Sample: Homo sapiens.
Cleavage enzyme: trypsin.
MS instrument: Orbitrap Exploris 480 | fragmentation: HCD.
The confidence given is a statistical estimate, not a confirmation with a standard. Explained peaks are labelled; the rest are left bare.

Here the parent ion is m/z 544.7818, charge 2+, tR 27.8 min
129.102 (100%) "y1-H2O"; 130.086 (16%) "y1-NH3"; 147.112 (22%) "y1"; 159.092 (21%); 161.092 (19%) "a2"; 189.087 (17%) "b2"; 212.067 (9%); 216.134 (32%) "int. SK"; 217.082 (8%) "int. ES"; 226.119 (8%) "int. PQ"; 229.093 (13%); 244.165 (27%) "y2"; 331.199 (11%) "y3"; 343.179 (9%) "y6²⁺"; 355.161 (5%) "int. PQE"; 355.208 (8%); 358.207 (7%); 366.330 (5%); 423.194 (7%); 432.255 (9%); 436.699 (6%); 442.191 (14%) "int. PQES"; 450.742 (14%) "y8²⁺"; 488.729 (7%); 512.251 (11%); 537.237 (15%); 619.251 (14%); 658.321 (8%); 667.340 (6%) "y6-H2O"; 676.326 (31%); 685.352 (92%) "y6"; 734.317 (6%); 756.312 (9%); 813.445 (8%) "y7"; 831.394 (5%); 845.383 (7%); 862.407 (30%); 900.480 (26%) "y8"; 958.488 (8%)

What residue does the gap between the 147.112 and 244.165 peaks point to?
Gap: 97.053 | Match: proline (P) | Residue mass: 97.053

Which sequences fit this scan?
STSKPQESPK (0.99)

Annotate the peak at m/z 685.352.
The peak at m/z 685.352 is the ion y6, which here means the last 6 residues (PQESPK), charge 1+.

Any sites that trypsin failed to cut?
No missed cleavages.